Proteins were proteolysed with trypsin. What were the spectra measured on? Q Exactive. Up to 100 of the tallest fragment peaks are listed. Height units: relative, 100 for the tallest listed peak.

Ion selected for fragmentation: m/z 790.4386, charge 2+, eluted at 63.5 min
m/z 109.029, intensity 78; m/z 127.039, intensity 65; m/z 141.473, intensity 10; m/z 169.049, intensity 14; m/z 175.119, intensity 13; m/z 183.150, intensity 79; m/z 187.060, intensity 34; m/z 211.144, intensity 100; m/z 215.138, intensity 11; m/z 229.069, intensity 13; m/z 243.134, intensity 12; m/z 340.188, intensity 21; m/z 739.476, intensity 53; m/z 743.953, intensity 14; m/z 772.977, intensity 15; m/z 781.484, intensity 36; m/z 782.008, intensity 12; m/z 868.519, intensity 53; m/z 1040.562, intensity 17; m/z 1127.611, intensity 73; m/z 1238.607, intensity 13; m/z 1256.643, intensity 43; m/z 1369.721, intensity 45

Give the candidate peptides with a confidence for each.
#1 LPLESGDEPLQILR | 99%

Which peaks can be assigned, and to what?
- 175.119: y1
- 183.150: a2
- 211.144: b2
- 215.138: internal-LE-CO
- 243.134: internal-LE
- 340.188: internal-PLE
- 739.476: y6
- 868.519: y7
- 1040.562: y9
- 1127.611: y10
- 1238.607: y11-H2O
- 1256.643: y11
- 1369.721: y12

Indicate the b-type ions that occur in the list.
b2.

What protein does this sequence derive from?
6-phosphogluconolactonase (AFUA_2G05240, Q4WHI9, Aspergillus fumigatus), residues 135 to 148.

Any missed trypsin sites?
Missed sites: 0.

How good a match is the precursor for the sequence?
Compared with the calculated m/z (790.4381), the error amounts to +0.6 ppm.